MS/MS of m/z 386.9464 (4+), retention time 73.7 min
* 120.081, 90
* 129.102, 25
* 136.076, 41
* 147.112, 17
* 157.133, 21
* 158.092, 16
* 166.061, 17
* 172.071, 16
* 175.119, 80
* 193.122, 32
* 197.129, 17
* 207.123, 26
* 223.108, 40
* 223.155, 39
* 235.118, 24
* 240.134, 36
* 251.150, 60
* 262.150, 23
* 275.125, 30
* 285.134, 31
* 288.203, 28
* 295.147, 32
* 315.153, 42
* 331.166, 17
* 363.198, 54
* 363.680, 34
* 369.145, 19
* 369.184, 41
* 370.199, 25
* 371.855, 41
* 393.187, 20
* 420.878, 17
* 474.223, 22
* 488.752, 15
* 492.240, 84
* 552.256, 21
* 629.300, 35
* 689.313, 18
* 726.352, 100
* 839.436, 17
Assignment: (carb)-QLFHHLPHETSR (confident, 99%)
Calculated monoisotopic mass: 1543.7644 Da; Precursor mass error: -5.1 ppm; Intensity explained: 67%; Bond coverage: 11 of 11; From protein: E3 SUMO-protein ligase RanBP2 (RANBP2, P49792); Residues: 459-470; Organism: Homo sapiens; Observed mass: 1543.756 Da; Residues the ladder does not order: none
Matched peaks:
F immonium	120.08
y1-NH3	158.09
b1	172.07
y1	175.12
PH-CO internal	207.12
HL-CO internal	223.16
PH internal	235.12
HL internal	251.15
y2	262.15
HH internal	275.13
FH internal	285.13
y5++	315.15
y3	363.20
y6++	363.68
y9+++	371.86
y10+++	420.88
y8++	488.75
y4	492.24
b4-NH3	552.26
y5	629.30
b5-NH3	689.31
y6	726.35
y7	839.44

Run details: Sample from Homo sapiens. Sample details: run type: fraction series; strain: HEK293; material: cells; dose: 250 µg peptide; fraction: 06. The peptides come from proteins digested with trypsin. Fragmented using HCD.